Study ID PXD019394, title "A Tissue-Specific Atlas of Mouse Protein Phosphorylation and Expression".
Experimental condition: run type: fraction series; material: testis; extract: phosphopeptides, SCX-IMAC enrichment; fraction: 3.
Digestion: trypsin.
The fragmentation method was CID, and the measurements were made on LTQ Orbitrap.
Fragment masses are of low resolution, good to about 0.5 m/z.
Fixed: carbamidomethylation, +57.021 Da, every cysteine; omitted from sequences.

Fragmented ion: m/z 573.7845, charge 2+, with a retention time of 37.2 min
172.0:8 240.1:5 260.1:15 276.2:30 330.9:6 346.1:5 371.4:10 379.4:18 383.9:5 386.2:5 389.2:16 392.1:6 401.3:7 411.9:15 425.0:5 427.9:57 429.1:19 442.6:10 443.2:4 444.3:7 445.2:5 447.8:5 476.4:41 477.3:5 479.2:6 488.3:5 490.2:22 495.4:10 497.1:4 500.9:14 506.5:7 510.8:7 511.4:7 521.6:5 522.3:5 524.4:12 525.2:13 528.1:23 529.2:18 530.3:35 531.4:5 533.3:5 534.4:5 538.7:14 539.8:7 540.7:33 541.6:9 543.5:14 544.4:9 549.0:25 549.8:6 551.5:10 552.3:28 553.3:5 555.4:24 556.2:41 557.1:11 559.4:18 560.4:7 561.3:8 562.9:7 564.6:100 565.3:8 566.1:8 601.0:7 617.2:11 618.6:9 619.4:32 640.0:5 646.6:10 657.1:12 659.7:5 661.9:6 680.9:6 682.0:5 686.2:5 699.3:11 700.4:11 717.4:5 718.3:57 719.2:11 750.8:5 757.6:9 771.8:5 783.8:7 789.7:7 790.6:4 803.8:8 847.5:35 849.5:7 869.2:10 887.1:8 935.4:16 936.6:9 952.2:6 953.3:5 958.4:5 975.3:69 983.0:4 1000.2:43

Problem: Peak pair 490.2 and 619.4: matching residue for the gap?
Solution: Gap: 129.2 | Match: glutamate (E) | Residue mass: 129.0

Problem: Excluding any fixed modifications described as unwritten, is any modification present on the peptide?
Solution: Yes. What should be reported: carbamylation on the N-terminus.

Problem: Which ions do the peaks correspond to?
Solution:
y2 +LK 260.1
y3 +E 389.2
y4 +T 490.2
y5 +E 619.4
y6 +V 718.3
y7 +E 847.5
y8 +Q 975.3
b1 +[Carbamyl]-Q 172.0
b3 +QE 429.1
b4 +V 528.1
b5 +E 657.1
y6-H2O 700.4
y8-NH3 958.4
b7-H2O 869.2
parent-H2O^2+ 564.6
y6 isotope 719.2

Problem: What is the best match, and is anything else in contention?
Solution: {"[Carbamyl]-QQEVETELK": "fairly high, 90%"}